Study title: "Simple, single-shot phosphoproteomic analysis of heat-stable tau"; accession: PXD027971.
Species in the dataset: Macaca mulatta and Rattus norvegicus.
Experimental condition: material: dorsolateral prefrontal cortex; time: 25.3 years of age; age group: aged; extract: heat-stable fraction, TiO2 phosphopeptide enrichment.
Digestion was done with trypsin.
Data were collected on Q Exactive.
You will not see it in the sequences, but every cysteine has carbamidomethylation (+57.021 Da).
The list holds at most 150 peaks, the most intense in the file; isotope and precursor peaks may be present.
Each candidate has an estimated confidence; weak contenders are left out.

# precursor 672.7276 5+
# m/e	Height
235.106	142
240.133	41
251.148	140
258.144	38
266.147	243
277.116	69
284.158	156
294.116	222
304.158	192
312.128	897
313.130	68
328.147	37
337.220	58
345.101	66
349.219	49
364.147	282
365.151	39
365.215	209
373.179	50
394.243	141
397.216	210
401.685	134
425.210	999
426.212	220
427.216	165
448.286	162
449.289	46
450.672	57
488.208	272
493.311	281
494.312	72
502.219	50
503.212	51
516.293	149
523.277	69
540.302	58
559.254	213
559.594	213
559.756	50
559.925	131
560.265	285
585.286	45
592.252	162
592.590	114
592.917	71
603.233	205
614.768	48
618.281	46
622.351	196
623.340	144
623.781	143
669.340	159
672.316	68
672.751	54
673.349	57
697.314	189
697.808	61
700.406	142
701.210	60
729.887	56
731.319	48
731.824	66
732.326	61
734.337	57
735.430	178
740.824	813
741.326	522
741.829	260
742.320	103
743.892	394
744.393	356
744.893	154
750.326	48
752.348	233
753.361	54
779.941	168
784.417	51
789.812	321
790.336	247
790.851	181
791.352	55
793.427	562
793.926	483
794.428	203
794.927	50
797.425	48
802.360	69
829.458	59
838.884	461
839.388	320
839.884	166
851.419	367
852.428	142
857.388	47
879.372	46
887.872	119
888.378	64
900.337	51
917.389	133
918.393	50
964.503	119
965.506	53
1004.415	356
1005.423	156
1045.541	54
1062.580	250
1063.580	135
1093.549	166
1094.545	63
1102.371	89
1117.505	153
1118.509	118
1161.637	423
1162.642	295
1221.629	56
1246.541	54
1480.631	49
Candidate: SSHLPTEVIEKPPAVPVSFEISDAKDDS[Phospho]ER (99%)
Modifications: phosphorylation on S28 | Chemical formula: C143H228N37O54P | Precursor error: +1.4 ppm | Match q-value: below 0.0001 | Neutral mass: 3358.602 Da | Residues the ladder does not order: S1-H3, P5-E7, P12-A14, P16-V17, S18-D23, A24-K25, D26-S28, E29-R30
Labelled peaks: 304.158 is y2; 701.210 is y5; 900.337 is y7; 450.672 is y7(2+); 789.812 is y13(2+); 887.872 is y15(2+); 592.252 is y15(3+); 312.128 is b3; 425.210 is b4; 752.348 is b7; 851.419 is b8; 964.503 is b9; 1093.549 is b10; 1221.629 is b11; 743.892 is b14(2+); 793.427 is b15(2+); 373.179 is y3-H3PO4; 488.208 is y4-H3PO4; 603.233 is y5-H3PO4; 731.319 is y6-H3PO4; 802.360 is y7-H3PO4; 401.685 is y7-H3PO4(2+); 917.389 is y8-H3PO4; 1004.415 is y9-H3PO4; 1117.505 is y10-H3PO4; 559.254 is y10-H3PO4(2+); 1246.541 is y11-H3PO4; 623.781 is y11-H3PO4(2+); 697.314 is y12-H3PO4(2+); 1480.631 is y13-H3PO4; 740.824 is y13-H3PO4(2+); 838.884 is y15-H3PO4(2+); 294.116 is b3-H2O; 734.337 is b7-H2O; 784.417 is b15-H2O(2+); 397.216 is a4; 235.106 is int SF; 240.133 is int EK-H2O; 251.148 is int HL; 258.144 is int EK; 266.147 is int PPA; 277.116 is int FE; 284.158 is int PVS; 328.147 is int PTE; 364.147 is int SFE; 365.215 is int PPAV; 394.243 is int KPPA; 427.216 is int PTEV; 560.265 is int PVSFE; 669.340 is int PTEVIE; 673.349 is int PVSFEI; 313.130 is b3 M+1; 365.151 is int SFE M+1; 426.212 is b4 M+1; 559.756 is y10-H3PO4(2+) M+1; 592.590 is y15(3+) M+1; 741.326 is y13-H3PO4(2+) M+1; 741.829 is y13-H3PO4(2+) M+2; 744.393 is b14(2+) M+1; 744.893 is b14(2+) M+2; 793.926 is b15(2+) M+1; 794.428 is b15(2+) M+2; 794.927 is b15(2+) M+3; 839.388 is y15-H3PO4(2+) M+1; 839.884 is y15-H3PO4(2+) M+2; 852.428 is b8 M+1; 888.378 is y15(2+) M+1; 918.393 is y8-H3PO4 M+1; 965.506 is b9 M+1; 1005.423 is y9-H3PO4 M+1; 1094.545 is b10 M+1; 1118.509 is y10-H3PO4 M+1